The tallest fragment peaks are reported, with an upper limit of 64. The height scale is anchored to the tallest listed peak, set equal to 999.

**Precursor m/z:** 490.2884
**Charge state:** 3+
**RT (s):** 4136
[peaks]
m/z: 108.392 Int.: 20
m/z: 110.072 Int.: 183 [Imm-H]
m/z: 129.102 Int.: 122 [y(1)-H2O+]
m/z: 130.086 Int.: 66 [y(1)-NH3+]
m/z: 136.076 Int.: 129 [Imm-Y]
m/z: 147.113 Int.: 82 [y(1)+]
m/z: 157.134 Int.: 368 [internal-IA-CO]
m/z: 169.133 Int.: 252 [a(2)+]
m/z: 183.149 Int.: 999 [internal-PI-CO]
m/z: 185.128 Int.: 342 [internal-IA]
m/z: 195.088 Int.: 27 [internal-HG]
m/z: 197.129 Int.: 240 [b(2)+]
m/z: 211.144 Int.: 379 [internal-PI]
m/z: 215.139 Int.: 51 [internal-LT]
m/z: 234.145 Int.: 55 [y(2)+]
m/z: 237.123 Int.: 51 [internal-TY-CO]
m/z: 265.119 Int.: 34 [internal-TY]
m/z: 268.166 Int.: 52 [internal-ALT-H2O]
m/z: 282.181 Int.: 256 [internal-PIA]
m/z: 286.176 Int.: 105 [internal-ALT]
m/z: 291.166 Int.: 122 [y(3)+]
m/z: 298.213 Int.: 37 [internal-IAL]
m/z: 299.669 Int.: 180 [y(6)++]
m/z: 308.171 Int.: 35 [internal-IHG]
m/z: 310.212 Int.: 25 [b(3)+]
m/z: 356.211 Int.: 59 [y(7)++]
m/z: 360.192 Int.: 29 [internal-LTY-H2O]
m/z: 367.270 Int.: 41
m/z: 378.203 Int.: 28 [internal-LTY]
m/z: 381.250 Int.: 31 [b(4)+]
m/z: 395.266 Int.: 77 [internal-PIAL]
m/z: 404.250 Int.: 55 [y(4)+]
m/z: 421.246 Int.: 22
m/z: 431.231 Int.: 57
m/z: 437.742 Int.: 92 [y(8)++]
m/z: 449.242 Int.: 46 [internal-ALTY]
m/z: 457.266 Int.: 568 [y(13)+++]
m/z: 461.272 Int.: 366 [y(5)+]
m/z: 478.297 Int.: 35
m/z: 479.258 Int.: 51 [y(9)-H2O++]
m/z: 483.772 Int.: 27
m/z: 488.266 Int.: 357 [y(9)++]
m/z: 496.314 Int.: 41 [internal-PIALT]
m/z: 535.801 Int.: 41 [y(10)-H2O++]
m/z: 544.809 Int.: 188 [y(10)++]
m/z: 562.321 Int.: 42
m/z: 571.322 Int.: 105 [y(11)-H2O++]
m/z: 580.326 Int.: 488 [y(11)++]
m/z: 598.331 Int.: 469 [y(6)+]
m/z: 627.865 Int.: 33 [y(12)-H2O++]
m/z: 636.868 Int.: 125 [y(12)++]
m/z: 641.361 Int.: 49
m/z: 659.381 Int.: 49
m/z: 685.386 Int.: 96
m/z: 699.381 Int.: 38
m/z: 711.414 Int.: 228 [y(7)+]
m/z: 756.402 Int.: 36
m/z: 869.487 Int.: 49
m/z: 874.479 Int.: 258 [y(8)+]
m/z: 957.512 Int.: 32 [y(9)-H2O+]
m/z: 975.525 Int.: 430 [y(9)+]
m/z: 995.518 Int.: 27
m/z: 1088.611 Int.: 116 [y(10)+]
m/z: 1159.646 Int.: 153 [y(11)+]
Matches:
* VPIALTYIHGIGSK - 0.99
Modified residues: none | Molecular formula: C69H113N17O18 | Monoisotopic mass: 1467.8449 Da | Mass error: -1.1 ppm | Matched intensity: 94% | Bond coverage: 13 of 13 | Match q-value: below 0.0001 | From protein: Small ribosomal subunit protein uS13 (rpsM, A1B050) | Species: Paracoccus denitrificans | Neutral mass: 1467.843 Da | Stretches of unproven order: none

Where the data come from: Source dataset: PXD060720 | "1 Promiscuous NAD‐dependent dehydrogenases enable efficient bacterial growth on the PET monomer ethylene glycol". Source organism: Paracoccus denitrificans SD1. Proteolysis was carried out with trypsin. The instrument was Orbitrap Exploris 480, and the fragmentation method was HCD.